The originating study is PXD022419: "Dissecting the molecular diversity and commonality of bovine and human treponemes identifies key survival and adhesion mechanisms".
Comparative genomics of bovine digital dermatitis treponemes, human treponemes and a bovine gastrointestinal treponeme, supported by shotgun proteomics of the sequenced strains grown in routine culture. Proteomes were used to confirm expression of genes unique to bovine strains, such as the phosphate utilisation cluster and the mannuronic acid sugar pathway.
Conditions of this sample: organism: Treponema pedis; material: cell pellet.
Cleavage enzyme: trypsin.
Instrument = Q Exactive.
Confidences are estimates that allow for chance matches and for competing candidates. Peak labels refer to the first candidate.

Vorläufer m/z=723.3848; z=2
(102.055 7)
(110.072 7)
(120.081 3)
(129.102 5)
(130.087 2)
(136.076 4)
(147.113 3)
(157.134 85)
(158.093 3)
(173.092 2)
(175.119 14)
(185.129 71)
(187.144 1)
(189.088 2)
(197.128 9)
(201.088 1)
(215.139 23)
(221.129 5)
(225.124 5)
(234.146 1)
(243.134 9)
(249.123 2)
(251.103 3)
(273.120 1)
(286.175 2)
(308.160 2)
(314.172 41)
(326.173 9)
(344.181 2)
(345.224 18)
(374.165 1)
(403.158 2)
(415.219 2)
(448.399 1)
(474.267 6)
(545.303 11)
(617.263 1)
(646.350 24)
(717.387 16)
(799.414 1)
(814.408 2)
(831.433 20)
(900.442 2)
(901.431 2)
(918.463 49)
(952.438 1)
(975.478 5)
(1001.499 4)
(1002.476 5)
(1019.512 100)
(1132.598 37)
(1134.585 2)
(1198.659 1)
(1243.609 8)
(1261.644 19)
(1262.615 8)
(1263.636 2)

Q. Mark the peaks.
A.
102.055 immonium E
157.134 a2
158.093 y1-17
173.092 int(AT)
175.119 y1
185.129 b2
187.144 int(IT-28)
189.088 int(TS)
197.128 int(IT-18)
201.088 int(AE)
215.139 int(IT)
225.124 int(IE-18)
243.134 int(IE)
273.120 int(SNA)
286.175 a3
314.172 b3
326.173 int(EIT-18)
344.181 int(EIT)
345.224 y3
374.165 int(TSNA)
474.267 y4
545.303 y5
646.350 y6
717.387 y7
814.408 y8-17
831.433 y8
901.431 y9-17
918.463 y9
1001.499 y10-18
1002.476 y10-17
1019.512 y10
1132.598 y11
1261.644 y12

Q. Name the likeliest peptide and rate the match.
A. AIEITSNATAEGLR (99%)

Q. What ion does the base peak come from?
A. What appears at m/z 1019.512 is y10, namely the last 10 residues (TSNATAEGLR), charge 1+.

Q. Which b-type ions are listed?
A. b2 and b3.

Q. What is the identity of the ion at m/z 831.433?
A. The ion observed at m/z 831.433 is y8. It represents the last 8 residues (NATAEGLR), charge 1+.